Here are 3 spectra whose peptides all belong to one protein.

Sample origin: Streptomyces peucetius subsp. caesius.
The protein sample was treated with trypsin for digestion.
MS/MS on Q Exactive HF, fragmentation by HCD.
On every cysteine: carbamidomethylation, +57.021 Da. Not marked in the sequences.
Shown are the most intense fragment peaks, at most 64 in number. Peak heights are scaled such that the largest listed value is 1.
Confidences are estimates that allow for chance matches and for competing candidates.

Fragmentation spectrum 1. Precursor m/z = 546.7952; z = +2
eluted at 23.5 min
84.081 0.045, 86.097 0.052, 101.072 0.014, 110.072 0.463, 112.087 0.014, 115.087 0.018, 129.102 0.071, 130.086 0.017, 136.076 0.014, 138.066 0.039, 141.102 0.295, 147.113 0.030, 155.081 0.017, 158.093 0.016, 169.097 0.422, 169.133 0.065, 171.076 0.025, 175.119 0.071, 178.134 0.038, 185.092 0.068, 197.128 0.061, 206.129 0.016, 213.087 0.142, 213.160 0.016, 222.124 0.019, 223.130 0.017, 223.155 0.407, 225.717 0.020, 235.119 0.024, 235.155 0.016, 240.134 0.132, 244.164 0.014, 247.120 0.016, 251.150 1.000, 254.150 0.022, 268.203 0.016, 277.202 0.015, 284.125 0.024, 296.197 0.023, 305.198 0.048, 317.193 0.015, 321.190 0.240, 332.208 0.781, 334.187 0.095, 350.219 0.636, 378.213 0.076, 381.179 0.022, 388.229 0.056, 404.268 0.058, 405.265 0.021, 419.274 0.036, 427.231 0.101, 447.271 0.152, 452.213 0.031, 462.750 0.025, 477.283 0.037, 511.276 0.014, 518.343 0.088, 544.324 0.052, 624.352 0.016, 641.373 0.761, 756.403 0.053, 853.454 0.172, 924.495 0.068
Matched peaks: y1 +R 175.12, y3 +AA 317.19, y4 +A 388.23, y6 +GV 544.32, y7 +P 641.37, y7(2+) 321.19, y8 +D 756.40, y9 +P 853.45, y9(2+) 427.23, y10 +A 924.50, y10(2+) 462.75, y11(2+) +P 511.28, b2 +AP 169.10, b3 +A 240.13, b5 +PD 452.21, y1-NH3 158.09, y7-NH3 624.35, b3-H2O 222.12, a2 141.10, int. PGV 254.15, int. APD 284.13, int. PAPD 381.18, immonium R-NH3 112.09
Best match: APAPDPGVAAAR (prob. 99%)

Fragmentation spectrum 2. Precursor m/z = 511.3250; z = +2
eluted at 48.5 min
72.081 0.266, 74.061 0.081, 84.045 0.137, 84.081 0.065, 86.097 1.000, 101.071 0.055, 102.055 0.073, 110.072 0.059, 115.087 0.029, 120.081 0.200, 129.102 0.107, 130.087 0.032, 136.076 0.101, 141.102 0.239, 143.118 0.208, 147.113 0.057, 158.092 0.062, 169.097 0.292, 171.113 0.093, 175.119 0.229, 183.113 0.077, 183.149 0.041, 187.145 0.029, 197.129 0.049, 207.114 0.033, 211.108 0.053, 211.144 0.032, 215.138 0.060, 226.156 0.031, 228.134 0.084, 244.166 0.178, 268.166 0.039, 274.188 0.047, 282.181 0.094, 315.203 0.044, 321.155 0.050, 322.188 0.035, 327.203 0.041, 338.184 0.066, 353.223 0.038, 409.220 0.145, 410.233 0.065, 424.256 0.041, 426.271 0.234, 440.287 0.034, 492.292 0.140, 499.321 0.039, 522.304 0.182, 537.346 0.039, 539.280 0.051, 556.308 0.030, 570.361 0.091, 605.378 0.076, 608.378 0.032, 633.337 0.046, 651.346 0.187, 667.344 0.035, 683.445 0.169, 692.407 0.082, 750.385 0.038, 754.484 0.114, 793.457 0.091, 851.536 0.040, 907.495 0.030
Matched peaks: y1 +K 147.11, y2 +P 244.17, y3 +A 315.20, y5 +AL 499.32, y6 +A 570.36, y7 +L 683.45, y8 +A 754.48, y9 +P 851.54, y9(2+) 426.27, b2 +AV 171.11, b3 +P 268.17, y1-H2O 129.10, y1-NH3 130.09, y2-H2O 226.16, a2 143.12, int. PAL 282.18, int. ALAA 327.20, int. PALAA 424.26, immonium V 72.08, immonium K-NH3 84.08, immonium L/I 86.10
Best match: AVPALAALAPK (prob. 99%)

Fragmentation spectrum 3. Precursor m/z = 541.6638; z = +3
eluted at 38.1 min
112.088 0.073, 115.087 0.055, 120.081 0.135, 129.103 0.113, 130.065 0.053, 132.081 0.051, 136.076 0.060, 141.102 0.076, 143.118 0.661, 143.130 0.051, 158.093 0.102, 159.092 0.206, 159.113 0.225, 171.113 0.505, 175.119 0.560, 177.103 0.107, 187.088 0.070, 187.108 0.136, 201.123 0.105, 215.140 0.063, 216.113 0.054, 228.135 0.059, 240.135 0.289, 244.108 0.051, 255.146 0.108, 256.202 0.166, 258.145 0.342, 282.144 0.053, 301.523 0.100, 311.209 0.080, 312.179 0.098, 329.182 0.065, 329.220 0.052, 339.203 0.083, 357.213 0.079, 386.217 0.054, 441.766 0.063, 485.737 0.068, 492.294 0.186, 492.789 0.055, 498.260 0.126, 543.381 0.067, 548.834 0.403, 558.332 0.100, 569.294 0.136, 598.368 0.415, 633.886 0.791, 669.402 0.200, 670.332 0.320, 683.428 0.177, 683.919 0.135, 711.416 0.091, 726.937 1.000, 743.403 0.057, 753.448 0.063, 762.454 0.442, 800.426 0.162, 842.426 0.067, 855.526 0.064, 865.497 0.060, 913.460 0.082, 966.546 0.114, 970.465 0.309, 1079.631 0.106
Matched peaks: y1 +R 175.12, y7 669.40, y9(2+) +GR 441.77, y10(2+) +T 492.29, y11(2+) +I 548.83, y12(2+) +V 598.37, y13(2+) +A 633.89, y14(2+) +V 683.43, y15(2+) +S 726.94, y16(2+) +A 762.45, b2 +VA 171.11, b3 +S 258.15, b4 +V 357.21, y1-NH3 158.09, y9-NH3 865.50, y10-NH3 966.55, y11-NH3 1079.63, y16-H2O(2+) 753.45, b3-H2O 240.14, b4-H2O 339.20, a2 143.12, a4 329.22, int. SV-CO 159.11, int. SV 187.11, int. IT 215.14, int. ASVA 329.18, immonium R-NH3 112.09
Best match: VASVAVITGRPAGVAVR (prob. 99%)
Further peaks fit a co-eluting peptide: IGGWTAWHR [z=2] - b3 228.14, y2 312.18, y3 498.26, y4 569.29, y8 970.47

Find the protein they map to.
Trehalose 6-phosphate phosphatase (otsB, A0ABY6I7T5).

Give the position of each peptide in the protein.
AVPALAALAPK (61-71), VASVAVITGRPAGVAVR (72-88), APAPDPGVAAAR (121-132).

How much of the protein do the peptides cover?
14%, that is 40 of 284 residues.